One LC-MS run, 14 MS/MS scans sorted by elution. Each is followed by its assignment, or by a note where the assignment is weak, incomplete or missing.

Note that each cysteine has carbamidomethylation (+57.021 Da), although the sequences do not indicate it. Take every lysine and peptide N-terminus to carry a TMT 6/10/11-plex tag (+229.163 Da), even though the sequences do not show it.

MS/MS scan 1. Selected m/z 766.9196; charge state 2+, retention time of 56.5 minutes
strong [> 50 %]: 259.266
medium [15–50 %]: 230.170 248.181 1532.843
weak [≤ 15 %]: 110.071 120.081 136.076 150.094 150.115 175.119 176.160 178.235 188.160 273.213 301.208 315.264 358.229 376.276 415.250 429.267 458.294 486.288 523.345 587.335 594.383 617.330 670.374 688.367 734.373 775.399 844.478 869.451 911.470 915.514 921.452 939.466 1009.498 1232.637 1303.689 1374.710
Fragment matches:
376.276 y1
523.345 y2
594.383 y3
844.478 y5
915.514 y6
301.208 b1
358.229 b2
415.250 b3
486.288 b4
617.330 b5
688.367 b6
775.399 b7
1009.498 b9
273.213 a1
458.294 a4
120.081 imm. F
136.076 imm. Y
230.170 intact tag
Rank 1: AGGAMASYAFK isolated at M+1 - 0.99
Bond coverage: 10 of 10; Organism: Bacillus subtilis

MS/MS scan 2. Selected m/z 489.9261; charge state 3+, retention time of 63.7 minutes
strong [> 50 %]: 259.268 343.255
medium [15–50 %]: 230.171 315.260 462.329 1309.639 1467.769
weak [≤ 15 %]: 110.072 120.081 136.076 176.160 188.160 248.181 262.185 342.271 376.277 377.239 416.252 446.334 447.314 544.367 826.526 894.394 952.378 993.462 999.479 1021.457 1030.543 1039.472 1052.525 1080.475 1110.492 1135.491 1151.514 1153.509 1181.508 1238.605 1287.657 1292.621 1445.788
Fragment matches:
376.277 y1
447.314 y2
1052.525 y7
416.252 b1
1021.457 b6
993.462 a6
1467.769 parent
120.081 imm. F
136.076 imm. Y
230.171 intact tag
Rank 1: WFGSYEAK plus a sodium ion in place of a proton (+21.982 Da), site not determined - 0.30; alternatively anything else - 0.70

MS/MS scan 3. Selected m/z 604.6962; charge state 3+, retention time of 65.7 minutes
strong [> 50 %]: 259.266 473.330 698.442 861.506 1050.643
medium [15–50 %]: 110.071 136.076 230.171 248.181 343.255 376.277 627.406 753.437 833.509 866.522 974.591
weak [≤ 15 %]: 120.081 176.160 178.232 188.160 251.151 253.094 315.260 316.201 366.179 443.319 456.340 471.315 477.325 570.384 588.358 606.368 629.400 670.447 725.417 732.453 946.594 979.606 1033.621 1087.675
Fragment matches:
376.277 y1
473.330 y2
588.358 y3
725.417 y4
471.315 b3
570.384 b4
627.406 b5
698.442 b6
861.506 b7
974.591 b8
1087.675 b9
443.319 a3
670.447 a6
833.509 a7
946.594 a8
251.151 int(IH)
253.094 int(HD)
366.179 int(IHD)
110.071 imm. H
136.076 imm. Y
230.171 intact tag
Rank 1: AGLVGAYIIHDPK - 0.99
Precursor mass error: -2.4 ppm; Bond coverage: 10 of 12; Organism: Bacillus subtilis

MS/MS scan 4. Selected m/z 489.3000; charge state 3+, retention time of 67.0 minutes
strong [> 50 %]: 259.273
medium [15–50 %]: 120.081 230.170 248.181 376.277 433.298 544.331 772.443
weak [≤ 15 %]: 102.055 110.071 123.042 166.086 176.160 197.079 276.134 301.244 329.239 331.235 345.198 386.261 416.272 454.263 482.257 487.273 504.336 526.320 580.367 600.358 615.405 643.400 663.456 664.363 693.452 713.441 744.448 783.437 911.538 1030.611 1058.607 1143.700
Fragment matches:
376.277 y1
433.298 y2
580.367 y3
693.452 y4
329.239 b1
416.272 b2
544.331 b3
643.400 b4
772.443 b5
526.320 b3-H2O
301.244 a1
615.405 a4
744.448 a5
102.055 imm. E
120.081 imm. F
230.170 intact tag
Rank 1: VSQVELFGK isolated at M+1 - 0.99
Bond coverage: 8 of 8; Organism: Bacillus subtilis

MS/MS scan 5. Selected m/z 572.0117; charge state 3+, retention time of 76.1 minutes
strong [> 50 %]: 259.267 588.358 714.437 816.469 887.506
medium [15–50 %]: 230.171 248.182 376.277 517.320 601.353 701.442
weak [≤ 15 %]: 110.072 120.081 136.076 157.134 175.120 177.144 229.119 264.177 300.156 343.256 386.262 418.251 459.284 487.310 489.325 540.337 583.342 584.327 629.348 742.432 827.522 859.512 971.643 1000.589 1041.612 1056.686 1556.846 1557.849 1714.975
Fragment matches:
376.277 y1
601.353 y3
714.437 y4
827.522 y5
418.251 b2
517.320 b3
588.358 b4
701.442 b5
816.469 b6
887.506 b7
1000.589 b8
487.310 y2-NH3
583.342 y3-H2O
584.327 y3-NH3
489.325 a3
859.512 a7
229.119 int(ID)
300.156 int(AID)
230.171 intact tag
Rank 1: TSVAIDAILN(-nh3)QK - 0.40; alternatively TSVAIDAILNQ(-nh3)K - 0.35; alternatively anything else - 0.25
The peaks do not settle the modification site.

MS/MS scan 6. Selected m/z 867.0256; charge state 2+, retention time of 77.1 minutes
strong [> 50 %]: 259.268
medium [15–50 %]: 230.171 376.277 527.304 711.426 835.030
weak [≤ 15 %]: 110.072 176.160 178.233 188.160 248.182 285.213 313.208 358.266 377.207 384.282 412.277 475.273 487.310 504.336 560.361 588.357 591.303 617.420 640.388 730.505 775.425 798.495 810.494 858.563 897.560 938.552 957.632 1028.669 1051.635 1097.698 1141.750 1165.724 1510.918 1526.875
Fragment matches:
376.277 y1
504.336 y2
617.420 y3
730.505 y4
858.563 y5
957.632 y6
1028.669 y7
1141.750 y8
377.207 b1
591.303 b3
775.425 b5
358.266 y1-H2O
487.310 y2-NH3
412.277 b2-CH4SO
527.304 b3-CH4SO
640.388 b4-CH4SO
711.426 b5-CH4SO
810.494 b6-CH4SO
938.552 b7-CH4SO
1051.635 b8-CH4SO
230.171 intact tag
Rank 1: M(ox)VDIAVQLIQK isolated at M+1 - 0.99
Bond coverage: 9 of 10; Organism: Bacillus subtilis

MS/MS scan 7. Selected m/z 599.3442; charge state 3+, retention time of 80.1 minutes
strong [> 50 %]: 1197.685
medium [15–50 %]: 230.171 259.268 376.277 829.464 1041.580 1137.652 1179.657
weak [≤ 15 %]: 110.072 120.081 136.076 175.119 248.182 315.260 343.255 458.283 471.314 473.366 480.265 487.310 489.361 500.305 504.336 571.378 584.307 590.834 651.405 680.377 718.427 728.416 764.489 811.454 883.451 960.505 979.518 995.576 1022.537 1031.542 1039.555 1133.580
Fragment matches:
376.277 y1
504.336 y2
651.405 y3
764.489 y4
343.255 b1
471.314 b2
728.416 b4
829.464 b5
960.505 b6
1031.542 b7
487.310 y2-NH3
811.454 b5-H2O
315.260 a1
571.378 a3
120.081 imm. F
230.171 intact tag
Rank 1: LQQETMALFQK isolated at M+1 - 0.99
Bond coverage: 9 of 10; Organism: Bacillus subtilis

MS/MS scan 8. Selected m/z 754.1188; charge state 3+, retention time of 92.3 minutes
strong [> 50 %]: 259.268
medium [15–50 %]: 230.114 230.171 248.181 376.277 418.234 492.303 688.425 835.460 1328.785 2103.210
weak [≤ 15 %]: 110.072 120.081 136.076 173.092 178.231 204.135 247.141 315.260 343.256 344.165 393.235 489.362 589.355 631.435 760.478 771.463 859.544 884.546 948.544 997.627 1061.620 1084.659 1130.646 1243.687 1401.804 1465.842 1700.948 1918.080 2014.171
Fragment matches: no ion series assigned
Rank 1: no reliable match

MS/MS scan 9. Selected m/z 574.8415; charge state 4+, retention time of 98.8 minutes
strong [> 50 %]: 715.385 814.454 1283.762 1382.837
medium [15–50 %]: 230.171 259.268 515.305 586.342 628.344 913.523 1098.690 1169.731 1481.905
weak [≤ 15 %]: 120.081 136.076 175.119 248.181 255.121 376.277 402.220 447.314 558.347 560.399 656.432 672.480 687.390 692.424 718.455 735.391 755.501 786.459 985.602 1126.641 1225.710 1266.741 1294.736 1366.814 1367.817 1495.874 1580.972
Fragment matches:
175.119 y1
628.344 y5
985.602 y6
1098.690 y7
1169.731 y8
1283.762 y9
1382.837 y10
1481.905 y11
1580.972 y12
402.220 b2
515.305 b3
586.342 b4
715.385 b5
814.454 b6
913.523 b7
1126.641 b9
1266.741 y9-NH3
558.347 a4
687.390 a5
786.459 a6
656.432 int(NALK)
230.171 intact tag
Rank 1: GDLAEVVVNALKPIQDR isolated at M+1 - 0.99
Bond coverage: 12 of 16; Organism: Bacillus subtilis

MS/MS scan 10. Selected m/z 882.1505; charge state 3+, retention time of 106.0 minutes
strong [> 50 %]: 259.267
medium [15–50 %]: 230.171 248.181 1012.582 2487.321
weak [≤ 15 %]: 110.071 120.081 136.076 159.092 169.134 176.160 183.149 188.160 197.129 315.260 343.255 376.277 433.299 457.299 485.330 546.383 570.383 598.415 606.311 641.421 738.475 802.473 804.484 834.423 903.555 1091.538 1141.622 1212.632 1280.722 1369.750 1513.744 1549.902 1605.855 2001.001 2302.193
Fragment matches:
376.277 y1
433.299 y2
546.383 y3
1369.750 y11
2302.193 y19
343.255 b1
457.299 b2
570.383 b3
641.421 b4
804.484 b5
903.555 b6
1513.744 b11
315.260 a1
136.076 imm. Y
159.092 imm. W
230.171 intact tag
Rank 1: INLAYVAWDSEIASTNVIGK plus a sodium ion in place of a proton (+21.982 Da), site not determined - 0.90
Organism: Bacillus subtilis

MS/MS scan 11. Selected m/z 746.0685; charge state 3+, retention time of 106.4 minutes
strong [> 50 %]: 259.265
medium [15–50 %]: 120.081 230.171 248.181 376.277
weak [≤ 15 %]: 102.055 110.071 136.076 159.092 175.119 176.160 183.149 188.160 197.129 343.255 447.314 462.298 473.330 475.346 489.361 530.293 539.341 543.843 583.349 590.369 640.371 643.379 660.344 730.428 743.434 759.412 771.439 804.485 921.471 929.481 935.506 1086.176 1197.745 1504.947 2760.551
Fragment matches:
376.277 y1
539.341 y2
743.434 y4
660.344 b4
759.412 b5
929.481 b7-H2O
120.081 imm. F
136.076 imm. Y
230.171 intact tag
Rank 1: DDTVVSTVMSNLGFYK isolated at M+2 - 0.85; alternatively anything else - 0.15
Bond coverage: 5 of 15; Organism: Bacillus subtilis

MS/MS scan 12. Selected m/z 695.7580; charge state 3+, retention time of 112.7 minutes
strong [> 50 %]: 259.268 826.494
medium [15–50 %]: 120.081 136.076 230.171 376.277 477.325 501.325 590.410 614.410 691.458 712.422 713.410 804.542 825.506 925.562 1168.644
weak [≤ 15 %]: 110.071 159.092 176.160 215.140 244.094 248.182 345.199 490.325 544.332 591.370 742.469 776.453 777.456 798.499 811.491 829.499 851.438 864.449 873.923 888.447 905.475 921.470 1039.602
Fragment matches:
376.277 y1
477.325 y2
590.410 y3
691.458 y4
804.542 y5
345.199 b1
713.410 b5
826.494 b6
925.562 b7
1039.602 b8
1168.644 b9
798.499 a6
215.140 int(IT)
244.094 int(NE)
230.171 intact tag
Rank 1: N(deam)ISPAIVNELITLTK - 0.90
Precursor mass error: +1.1 ppm; Bond coverage: 11 of 14; Organism: Bacillus subtilis

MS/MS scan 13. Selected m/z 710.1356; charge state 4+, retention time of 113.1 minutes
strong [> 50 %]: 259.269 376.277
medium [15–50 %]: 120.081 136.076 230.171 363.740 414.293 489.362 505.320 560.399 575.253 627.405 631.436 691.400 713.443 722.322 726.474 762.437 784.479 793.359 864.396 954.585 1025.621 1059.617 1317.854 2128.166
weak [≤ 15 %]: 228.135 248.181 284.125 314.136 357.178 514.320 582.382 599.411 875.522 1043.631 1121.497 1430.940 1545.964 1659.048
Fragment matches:
376.277 y1
505.320 y2
691.400 y3
762.437 y4
875.522 y5
575.253 b3
722.322 b4
793.359 b5
864.396 b6
1121.497 b9-H2O
120.081 imm. F
230.171 intact tag
Rank 1: DDDFAATSSLIQNLQLLAWEK isolated at M+1 - 0.85; alternatively anything else - 0.15
Bond coverage: 9 of 20; Organism: Bacillus subtilis

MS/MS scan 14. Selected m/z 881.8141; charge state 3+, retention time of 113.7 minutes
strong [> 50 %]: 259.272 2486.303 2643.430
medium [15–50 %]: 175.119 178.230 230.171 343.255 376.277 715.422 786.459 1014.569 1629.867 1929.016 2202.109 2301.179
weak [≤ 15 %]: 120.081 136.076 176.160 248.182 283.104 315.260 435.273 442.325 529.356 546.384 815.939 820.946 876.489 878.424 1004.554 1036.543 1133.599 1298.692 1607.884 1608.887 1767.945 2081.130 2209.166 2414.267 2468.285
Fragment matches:
175.119 y1
435.273 y3
876.489 y7
1004.554 y8
1133.599 y9
1607.884 y13
1929.016 y16
2202.109 y19
2301.179 y20
343.255 b1
442.325 b2
529.356 b3
715.422 b5
786.459 b6
1036.543 b8
1298.692 b10
1767.945 b14
2209.166 b18
315.260 a1
2643.430 parent
120.081 imm. F
136.076 imm. Y
230.171 intact tag
1608.887 y13 isotope
Rank 1: LVSADAIDYVLVEQAIQEFIR and a sodium ion in place of a proton (+21.982 Da), position not fixed by the fragments - 0.90
Organism: Bacillus subtilis

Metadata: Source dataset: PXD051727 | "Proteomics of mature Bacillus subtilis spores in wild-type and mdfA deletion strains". The material is from Bacillus subtilis PY79. Experimental condition: strain: PY79; material: mature spores; extract: high pH reversed-phase peptide fraction; fraction: 6. The proteins had been digested by trypsin. Measurements were performed with Orbitrap Fusion as the instrument.